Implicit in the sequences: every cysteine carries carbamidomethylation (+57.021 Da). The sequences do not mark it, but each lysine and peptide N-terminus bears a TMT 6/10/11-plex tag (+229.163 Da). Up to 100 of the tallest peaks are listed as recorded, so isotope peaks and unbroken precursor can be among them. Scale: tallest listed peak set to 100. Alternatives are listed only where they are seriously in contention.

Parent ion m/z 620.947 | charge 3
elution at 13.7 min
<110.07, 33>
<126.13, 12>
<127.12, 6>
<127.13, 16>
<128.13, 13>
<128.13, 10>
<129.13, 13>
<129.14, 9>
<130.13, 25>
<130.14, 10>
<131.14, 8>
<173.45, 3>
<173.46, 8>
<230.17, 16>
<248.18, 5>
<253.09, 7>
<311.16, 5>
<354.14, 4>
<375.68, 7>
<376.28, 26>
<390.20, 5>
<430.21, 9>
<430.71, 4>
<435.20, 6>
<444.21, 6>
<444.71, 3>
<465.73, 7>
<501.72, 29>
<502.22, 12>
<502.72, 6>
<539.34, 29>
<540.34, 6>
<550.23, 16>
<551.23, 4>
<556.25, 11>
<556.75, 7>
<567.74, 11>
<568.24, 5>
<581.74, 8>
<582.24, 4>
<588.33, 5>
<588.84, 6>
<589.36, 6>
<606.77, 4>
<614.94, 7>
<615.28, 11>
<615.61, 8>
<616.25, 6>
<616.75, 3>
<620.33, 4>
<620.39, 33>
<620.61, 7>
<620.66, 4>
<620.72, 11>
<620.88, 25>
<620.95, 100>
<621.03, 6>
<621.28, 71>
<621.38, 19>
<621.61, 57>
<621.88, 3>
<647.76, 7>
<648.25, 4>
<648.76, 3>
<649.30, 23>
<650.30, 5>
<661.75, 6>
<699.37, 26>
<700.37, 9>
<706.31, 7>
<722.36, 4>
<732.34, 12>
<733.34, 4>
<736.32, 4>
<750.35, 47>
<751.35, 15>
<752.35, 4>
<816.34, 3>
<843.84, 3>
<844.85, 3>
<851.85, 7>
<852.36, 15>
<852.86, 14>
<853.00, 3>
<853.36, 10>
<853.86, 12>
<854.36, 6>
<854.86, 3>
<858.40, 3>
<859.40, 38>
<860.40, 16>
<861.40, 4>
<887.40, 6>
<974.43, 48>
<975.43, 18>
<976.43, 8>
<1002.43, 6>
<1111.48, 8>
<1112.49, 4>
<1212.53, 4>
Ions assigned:
mz,ion
376.28,y1 +K
539.34,y2 +Y
699.37,y3 +C
859.40,y4 +C
974.43,y5 +D
1111.48,y6 +H
556.25,y6^2
1212.53,y7 +T
606.77,y7^2
736.32,y9^2 +CV
390.20,b1 +C
550.23,b2 +C
649.30,b3 +V
750.35,b4 +T
887.40,b5 +H
444.21,b5^2
1002.43,b6 +D
501.72,b6^2
581.74,b7^2 +C
661.75,b8^2 +C
732.34,b4-18
435.20,b5-18^2
722.36,a4
614.94,p-18^3
615.28,p-17^3
620.95,p^3
253.09,HD internal
354.14,THD internal
110.07,imm H
230.17,whole tag
126.13,tag reporter
127.12,tag reporter
127.13,tag reporter
128.13,tag reporter
128.13,tag reporter
129.13,tag reporter
129.14,tag reporter
130.13,tag reporter
130.14,tag reporter
131.14,tag reporter
444.71,b5^2 M+1
502.22,b6^2 M+1
502.72,b6^2 M+2
540.34,y2 M+1
551.23,b2 M+1
556.75,y6^2 M+1
582.24,b7^2 M+1
615.61,p-17^3 M+1
621.28,p^3 M+1
621.61,p^3 M+2
650.30,b3 M+1
700.37,y3 M+1
733.34,b4-18 M+1
751.35,b4 M+1
752.35,b4 M+2
860.40,y4 M+1
861.40,y4 M+2
975.43,y5 M+1
976.43,y5 M+2
1112.49,y6 M+1
Best match: CCVTHDCCYK
Confidence: very strong
Monoisotopic mass: 1859.8193 Da | Explained intensity: 75% | Backbone bonds with an ion: 9 of 9 | From protein: Phospholipase A2, membrane associated (PLA2G2A, P14555) | Position in protein: 63-72 | Neutral mass: 1859.819 Da

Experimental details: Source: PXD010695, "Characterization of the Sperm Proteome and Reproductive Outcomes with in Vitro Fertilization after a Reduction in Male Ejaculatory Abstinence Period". The material is from Homo sapiens. Conditions of this sample: material: sperm from semen; clinical group: normal. Digestion of the proteins employed trypsin. Acquisition: HCD on Orbitrap Fusion.